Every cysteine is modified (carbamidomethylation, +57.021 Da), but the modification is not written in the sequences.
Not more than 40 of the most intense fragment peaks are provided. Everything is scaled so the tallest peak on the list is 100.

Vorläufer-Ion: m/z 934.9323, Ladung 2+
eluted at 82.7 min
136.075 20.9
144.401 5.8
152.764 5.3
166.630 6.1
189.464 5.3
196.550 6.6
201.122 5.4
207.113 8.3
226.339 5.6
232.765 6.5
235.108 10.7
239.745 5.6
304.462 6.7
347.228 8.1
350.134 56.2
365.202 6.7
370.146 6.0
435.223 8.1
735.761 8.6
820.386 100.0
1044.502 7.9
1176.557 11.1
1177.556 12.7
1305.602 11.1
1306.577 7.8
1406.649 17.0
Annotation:
  347.228 y3+
  820.386 y7+
  1176.557 y10+
  1305.602 y11+
  1406.649 y12+
  235.108 b2+
  350.134 b3+
  1044.502 y9-NH3+
  207.113 a2+
  201.122 int(SL)
  136.075 Y immonium
  1177.556 y10+ 13C
Best match: YADLTEDQLPSCESLK
Probability: 0.90
Elemental formula: C79H125N19O31S
Share of listed intensity explained: 75%
Protein: Phosphoglycerate mutase (LOC115596456, A0A671YQM0)
Location: 142-157
Order not fixed by the main ion series: Y1-A2, D7-L9, P10-E13, S14-K16

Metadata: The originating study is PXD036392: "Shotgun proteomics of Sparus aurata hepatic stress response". The origin of the sample is Sparus aurata. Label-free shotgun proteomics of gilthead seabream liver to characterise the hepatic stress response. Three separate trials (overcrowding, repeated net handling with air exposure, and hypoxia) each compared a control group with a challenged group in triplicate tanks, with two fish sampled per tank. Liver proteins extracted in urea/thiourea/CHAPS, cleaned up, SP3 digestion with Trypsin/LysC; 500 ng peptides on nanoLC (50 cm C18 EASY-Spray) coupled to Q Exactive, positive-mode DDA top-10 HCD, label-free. Enzyme used for proteolysis: trypsin. MS instrument: Q Exactive.